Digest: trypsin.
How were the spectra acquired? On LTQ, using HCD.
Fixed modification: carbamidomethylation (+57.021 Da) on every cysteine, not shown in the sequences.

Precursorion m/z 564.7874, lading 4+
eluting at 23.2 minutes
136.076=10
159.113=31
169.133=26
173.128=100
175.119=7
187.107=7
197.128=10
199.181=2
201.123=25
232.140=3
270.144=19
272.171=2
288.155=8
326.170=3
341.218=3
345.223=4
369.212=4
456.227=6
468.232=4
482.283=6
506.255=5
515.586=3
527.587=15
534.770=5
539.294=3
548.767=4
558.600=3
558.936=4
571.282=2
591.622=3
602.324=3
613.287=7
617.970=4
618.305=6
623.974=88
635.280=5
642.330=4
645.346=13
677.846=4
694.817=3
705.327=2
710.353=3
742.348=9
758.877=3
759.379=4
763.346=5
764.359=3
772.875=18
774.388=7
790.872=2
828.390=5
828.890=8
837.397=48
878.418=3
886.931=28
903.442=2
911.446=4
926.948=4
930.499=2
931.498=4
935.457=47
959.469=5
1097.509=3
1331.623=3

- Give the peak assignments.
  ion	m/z
y(1)	175.119
y(2)	232.140
y(3)	345.223
y(4)	482.283
y(5)	645.346
y(6)	774.388
y(7)	911.446
y(7)^2	456.227
y(9)	1097.509
y(11)	1331.623
y(13)^2	772.875
y(13)^3	515.586
y(14)^2	837.397
y(14)^3	558.600
y(15)^2	886.931
y(15)^3	591.622
y(16)^2	935.457
y(16)^3	623.974
b(2)	201.123
b(3)	288.155
y(13)-NH3^2	764.359
y(14)-H2O^2	828.390
y(14)-NH3^2	828.890
y(15)-NH3^2	878.418
y(16)-NH3^2	926.948
b(3)-H2O	270.144
b(4)-H2O	369.212
a(2)	173.128
VS-CO internal	159.113
VP-CO internal	169.133
VS internal	187.107
VP internal	197.128
PVE internal	326.170
PVEGR internal	539.294
immonium Y	136.076
y(14)^3 13C	558.936

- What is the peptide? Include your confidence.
  TVSVPVEGRPHGEHEYHLGR [secure, 99%]

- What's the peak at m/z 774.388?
  The ion observed at m/z 774.388 is y(6). It represents the last 6 residues (EYHLGR), charge 1+.

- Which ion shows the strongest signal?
  For m/z 173.128, the assignment is a(2): the first 2 residues (TV), charge 1+, minus CO.

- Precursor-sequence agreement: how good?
  Taking 564.7872 as the calculated m/z, the error equals +0.4 ppm.

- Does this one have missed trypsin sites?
  It has none.